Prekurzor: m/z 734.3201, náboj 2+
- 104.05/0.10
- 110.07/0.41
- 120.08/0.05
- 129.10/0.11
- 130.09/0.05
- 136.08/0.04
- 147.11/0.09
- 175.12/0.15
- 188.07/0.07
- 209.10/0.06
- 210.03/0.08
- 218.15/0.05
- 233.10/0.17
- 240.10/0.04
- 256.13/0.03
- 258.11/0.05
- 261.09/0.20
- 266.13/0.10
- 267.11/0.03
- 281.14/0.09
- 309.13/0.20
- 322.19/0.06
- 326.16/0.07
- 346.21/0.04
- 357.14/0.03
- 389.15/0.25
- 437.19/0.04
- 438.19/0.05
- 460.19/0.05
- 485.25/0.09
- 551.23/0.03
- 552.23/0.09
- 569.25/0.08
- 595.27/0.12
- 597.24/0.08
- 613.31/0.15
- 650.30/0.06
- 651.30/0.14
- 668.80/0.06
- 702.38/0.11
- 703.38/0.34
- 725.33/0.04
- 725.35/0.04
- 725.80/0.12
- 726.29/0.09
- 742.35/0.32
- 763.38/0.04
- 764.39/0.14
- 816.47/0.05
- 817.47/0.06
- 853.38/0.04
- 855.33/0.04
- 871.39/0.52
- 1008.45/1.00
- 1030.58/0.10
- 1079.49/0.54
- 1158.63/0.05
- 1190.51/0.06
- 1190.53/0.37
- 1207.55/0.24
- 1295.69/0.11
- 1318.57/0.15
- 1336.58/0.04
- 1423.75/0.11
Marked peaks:
| m/z | ion |
|---|---|
| 175.12 | y1+ +R |
| 322.19 | y2+ +F |
| 485.25 | y3+ +Y |
| 613.31 | y4+ +Q |
| 742.35 | y5+ +E |
| 871.39 | y6+ +E |
| 1008.45 | y7+ +H |
| 1079.49 | y8+ +A |
| 1207.55 | y9+ +Q |
| 1336.58 | y10+ +E |
| 668.80 | y10++ |
| 261.09 | b2+ +ME |
| 389.15 | b3+ +Q |
| 460.19 | b4+ +A |
| 597.24 | b5+ +H |
| 726.29 | b6+ +E |
| 855.33 | b7+ +E |
| 853.38 | y6-H2O+ |
| 1190.53 | y9-NH3+ |
| 595.27 | y9-H2O++ |
| 1318.57 | y10-H2O+ |
| 233.10 | a2+ |
| 569.25 | a5+ |
| 725.80 | prec-NH3++ |
| 209.10 | int AH |
| 240.10 | int EQ-H2O |
| 258.11 | int EQ |
| 267.11 | int HE |
| 104.05 | M immonium |
| 110.07 | H immonium |
| 120.08 | F immonium |
| 136.08 | Y immonium |
Candidates, best first:
1) MEQAHEEQYFR | 0.99
Modified residues: none
Monoisotopic mass: 1466.6249 Da
Error: +0.5 ppm
Share of listed intensity explained: 68%
Backbone bonds with an ion: 10 of 10
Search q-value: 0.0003
Protein match: ATP synthase F1 subunit epsilon (NEMVEDRAFT_v1g247074, A7SS84)
Position in protein: 58-68
Stretches of unproven order: none

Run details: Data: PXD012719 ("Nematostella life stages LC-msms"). Source organism: Nematostella vectensis. Protease: trypsin. What were the spectra measured on? Q Exactive. Fragments with a clear isotope pattern were recalculated as singly charged ions.